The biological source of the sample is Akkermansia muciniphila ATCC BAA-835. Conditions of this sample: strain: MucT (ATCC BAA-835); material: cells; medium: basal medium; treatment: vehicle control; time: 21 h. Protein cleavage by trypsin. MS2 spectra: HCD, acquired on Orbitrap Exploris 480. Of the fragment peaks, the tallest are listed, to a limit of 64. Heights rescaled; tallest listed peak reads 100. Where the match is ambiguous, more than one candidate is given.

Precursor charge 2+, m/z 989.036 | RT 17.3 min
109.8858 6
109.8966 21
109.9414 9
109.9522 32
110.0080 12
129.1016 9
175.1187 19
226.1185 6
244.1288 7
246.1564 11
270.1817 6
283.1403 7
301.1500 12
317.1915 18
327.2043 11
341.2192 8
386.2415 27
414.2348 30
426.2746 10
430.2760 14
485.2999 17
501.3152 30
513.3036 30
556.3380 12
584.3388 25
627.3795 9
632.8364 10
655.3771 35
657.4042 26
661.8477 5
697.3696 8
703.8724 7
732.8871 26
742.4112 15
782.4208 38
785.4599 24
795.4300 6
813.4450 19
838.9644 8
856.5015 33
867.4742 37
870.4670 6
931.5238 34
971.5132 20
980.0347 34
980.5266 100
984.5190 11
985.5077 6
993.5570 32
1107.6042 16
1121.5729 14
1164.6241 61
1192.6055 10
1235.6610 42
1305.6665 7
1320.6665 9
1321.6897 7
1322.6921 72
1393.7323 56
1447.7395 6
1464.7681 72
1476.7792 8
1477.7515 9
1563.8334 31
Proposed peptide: DKGIVAASAGNHAQGVALAAR
Match confidence: very strong
Modified residues: none; Matched intensity: 86%; Bond coverage: 19 of 20; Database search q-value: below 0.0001; From protein: threonine ammonia-lyase (Amuc_0585, B2UPE5); Protein's organism: Akkermansia muciniphila; Neutral mass: 1976.057 Da
Fragment matches: y1 = 175.12; b2-H2O = 226.12; b2 = 244.13; y2 = 246.16; int(GIV) = 270.18; b3-H2O = 283.14; b3 = 301.15; y3 = 317.19; int(ALAA) = 327.20; int(GIVA) = 341.22; a4 = 386.24; b4 = 414.23; y4 = 430.28; y5 = 501.32; b5 = 513.30; b6 = 584.34; a7 = 627.38; b7 = 655.38; y7 = 657.40; y14 2+ = 661.85; y15 2+ = 697.37; y16 2+ = 732.89; b8 = 742.41; y17 2+ = 782.42; y8 = 785.46; b9-H2O = 795.43; b9 = 813.45; y18 2+ = 838.96; y9 = 856.50; y19 2+ = 867.47; b10 = 870.47; y20 2+ = 931.52; parent-H2O 2+ = 980.03; parent-NH3 2+ = 980.53; b11 = 984.52; y10 = 993.56; y11 = 1107.60; b12 = 1121.57; y12 = 1164.62; b13 = 1192.61; y13 = 1235.66; y14-NH3 = 1305.67; b14 = 1320.67; y14 = 1322.69; y15 = 1393.73; y16-NH3 = 1447.74; y16 = 1464.77; y17 = 1563.83